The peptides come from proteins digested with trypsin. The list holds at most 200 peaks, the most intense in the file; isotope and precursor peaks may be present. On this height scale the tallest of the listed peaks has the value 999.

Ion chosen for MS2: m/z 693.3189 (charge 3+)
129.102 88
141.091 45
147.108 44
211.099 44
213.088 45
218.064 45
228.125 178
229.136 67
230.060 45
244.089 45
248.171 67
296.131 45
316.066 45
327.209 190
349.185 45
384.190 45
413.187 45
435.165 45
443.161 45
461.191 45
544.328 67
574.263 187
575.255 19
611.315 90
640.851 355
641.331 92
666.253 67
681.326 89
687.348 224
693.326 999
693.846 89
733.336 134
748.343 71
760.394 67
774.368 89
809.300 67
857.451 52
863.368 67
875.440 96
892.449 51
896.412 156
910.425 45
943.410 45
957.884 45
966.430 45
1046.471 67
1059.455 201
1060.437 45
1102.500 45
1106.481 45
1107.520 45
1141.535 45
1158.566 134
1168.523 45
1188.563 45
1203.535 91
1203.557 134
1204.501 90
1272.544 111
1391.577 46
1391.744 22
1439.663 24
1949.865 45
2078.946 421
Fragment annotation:
p+++: 693.326
b6+: 687.348
b5+: 574.263
b8+: 875.440
y10+: 1203.535
y5+: 611.315
b7+: 774.368
y1-H2O+: 129.102
y6+: 748.343
y7+: 863.368
b8-H2O+: 857.451
y12+: 1391.577
b4-H2O+: 443.161
b4+: 461.191
b17-NH3++: 957.884
b17++: 966.430
y9+: 1106.481
y17+: 1949.865
y1+: 147.108
Candidate sequences:
1. KGC(+57.02)DLISTPDQDHTDFTK | very strong
Modifications: carbamidomethylation on C3
Elemental formula: C87H136N24O33S
Precursor mass error: -3.5 ppm
Matched intensity: 38%
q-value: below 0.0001
Neutral mass: 2076.935 Da